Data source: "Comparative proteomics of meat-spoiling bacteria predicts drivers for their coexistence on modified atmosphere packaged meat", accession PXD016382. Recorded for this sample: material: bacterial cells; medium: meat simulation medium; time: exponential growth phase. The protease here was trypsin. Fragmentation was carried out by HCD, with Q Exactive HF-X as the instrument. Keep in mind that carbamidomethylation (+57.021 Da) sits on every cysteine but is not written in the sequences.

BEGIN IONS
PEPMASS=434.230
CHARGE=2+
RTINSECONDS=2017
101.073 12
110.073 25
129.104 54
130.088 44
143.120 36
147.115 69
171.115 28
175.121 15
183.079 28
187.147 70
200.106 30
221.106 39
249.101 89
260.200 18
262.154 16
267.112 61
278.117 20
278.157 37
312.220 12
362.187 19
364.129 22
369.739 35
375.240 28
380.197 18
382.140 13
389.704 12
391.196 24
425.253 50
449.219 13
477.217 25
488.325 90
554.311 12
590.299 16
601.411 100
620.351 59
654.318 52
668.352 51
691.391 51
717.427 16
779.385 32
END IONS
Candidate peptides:
1) AQNYLMK, firm, 99%
Modifications: none
Elemental formula: C38H62N10O11S
Backbone bonds with an ion: 5 of 6
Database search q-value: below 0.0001
Protein: Mini-ribonuclease 3 (mrnC, A0A2R7ZQV2)
Protein's organism: Carnobacterium divergens
Residues whose order the peaks leave open: A1-Q2
Peak assignments: 147.115 (y1) | 278.157 (y2) | 554.311 (y4) | 668.352 (y5) | 200.106 (b2) | 477.217 (b4) | 590.299 (b5) | 129.104 (y1-H2O) | 130.088 (y1-NH3) | 779.385 (y6-NH3) | 183.079 (b2-NH3) | 449.219 (a4) | 101.073 (imm. Q)
Another precursor seems to contribute: EHILLSR [z=2] - 175.121 (y1) | 262.154 (y2) | 267.112 (b2) | 375.240 (y3) | 380.197 (b3) | 488.325 (y4) | 601.411 (y5)